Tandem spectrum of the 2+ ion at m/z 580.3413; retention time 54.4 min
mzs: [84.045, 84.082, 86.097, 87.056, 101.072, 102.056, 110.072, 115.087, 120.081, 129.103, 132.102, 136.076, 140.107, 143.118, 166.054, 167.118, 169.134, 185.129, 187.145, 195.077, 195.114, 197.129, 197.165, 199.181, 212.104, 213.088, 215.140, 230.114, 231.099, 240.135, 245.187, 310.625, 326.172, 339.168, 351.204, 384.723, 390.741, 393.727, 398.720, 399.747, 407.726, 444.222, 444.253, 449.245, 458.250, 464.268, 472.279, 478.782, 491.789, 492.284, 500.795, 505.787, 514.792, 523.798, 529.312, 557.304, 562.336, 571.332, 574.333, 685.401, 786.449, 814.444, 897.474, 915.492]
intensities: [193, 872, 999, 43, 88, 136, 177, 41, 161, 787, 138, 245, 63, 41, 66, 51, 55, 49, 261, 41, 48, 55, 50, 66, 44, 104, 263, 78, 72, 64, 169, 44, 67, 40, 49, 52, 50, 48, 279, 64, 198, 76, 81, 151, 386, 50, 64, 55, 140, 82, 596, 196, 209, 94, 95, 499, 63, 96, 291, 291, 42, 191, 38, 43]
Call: RESALKETLL
Match probability: 0.99
Modifications: none; Chemical formula: C50H90N14O17; Theoretical neutral mass: 1158.6608 Da; Precursor error: +6.2 ppm; Explained intensity: 52%; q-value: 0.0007; Protein: Bromodomain adjacent to zinc finger domain protein 1A (BAZ1A, Q9NRL2); Residues: 914-923; Precursor neutral mass: 1158.668 Da; Order not fixed by the main ion series: R1-A4
Annotation:
- immonium E-H2O, 84.045
- immonium K-NH3, 84.082
- immonium L/I, 86.097
- immonium E, 102.056
- y1, 132.102
- y2, 245.187
- b7-H2O²⁺, 398.720
- b7²⁺, 407.726
- b4, 444.222
- b8-H2O²⁺, 449.245
- b8²⁺, 458.250
- internal-LKET, 472.279
- b9-H2O²⁺, 505.787
- b9²⁺, 514.792
- a5, 529.312
- b5, 557.304
- parent-H2O²⁺, 571.332
- b6, 685.401
- a7, 786.449
- b7, 814.444
- b8-H2O, 897.474
- b8, 915.492

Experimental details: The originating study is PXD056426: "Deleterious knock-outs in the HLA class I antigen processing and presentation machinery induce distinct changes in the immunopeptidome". The material is from Homo sapiens. Sample conditions: strain: HAP1; material: cultured cells; extract: HLA class I immunopeptides (W6/32 immunoprecipitation). No protease was used to prepare these peptides. Fragmentation: HCD; instrument: Q Exactive HF.